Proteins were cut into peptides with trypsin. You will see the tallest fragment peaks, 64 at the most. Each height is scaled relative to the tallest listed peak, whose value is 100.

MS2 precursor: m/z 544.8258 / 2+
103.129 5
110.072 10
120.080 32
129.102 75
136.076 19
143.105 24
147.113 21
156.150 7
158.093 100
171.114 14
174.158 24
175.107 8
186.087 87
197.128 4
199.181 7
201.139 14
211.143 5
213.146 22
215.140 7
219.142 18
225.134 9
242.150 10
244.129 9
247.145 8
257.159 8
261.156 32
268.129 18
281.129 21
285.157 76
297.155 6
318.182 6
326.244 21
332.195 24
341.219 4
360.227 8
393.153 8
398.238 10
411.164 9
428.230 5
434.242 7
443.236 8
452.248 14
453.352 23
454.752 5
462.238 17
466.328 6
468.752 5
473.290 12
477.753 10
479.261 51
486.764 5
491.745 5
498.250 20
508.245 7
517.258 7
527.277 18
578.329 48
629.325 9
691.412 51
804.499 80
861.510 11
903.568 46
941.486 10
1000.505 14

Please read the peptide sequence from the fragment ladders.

The precursor appears at m/z 544.8258 with charge 2+; its neutral mass is 1087.637 Da.

y ladder as read from the C-terminus, with water plus a proton (19.018) as the base:
y1 147.113: +128.095 = K
y2 261.156: +114.043 = N
y3 332.195: +71.039 = A
y4 479.261: +147.066 = F
y5 578.329: +99.068 = V
y6 691.412: +113.083 = L/I
y7 804.499: +113.087 = L/I
y8 903.568: +99.069 = V
How far from the last y ion to MH+? 185.08 = tentatively A + N, or G + Q, order unknown

b series, N-terminal end first, starting from the mass of a proton (1.007):
b2 186.087: +185.080 = tentatively A + N, or G + Q, order unknown
b3 285.157: +99.070 = V
b4 398.238: +113.081 = L/I

Together the steps give <gap 185.080>VLLVFANK, with each open stretch written as its mass. Each L may be isoleucine.

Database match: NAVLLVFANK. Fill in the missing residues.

Gap 185.080 -> NA (185.080)
Total: 1087.639 Da calculated, 1087.637 Da from the precursor.

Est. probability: 0.99
Fragment matches: 158.093 a2, 186.087 b2, 804.499 y7, 285.157 b3, 129.102 y1-H2O, 479.261 y4, 691.412 y6, 578.329 y5, 903.568 y8, 120.080 imm(F), 261.156 y2, 332.195 y3, 147.113 y1, 326.244 internal VLL, 268.129 b3-NH3, 462.238 y4-NH3, 171.114 internal AV, 398.238 b4, 244.129 y2-NH3, 247.145 internal VF, 360.227 internal LVF, 257.159 a3, 318.182 internal VFA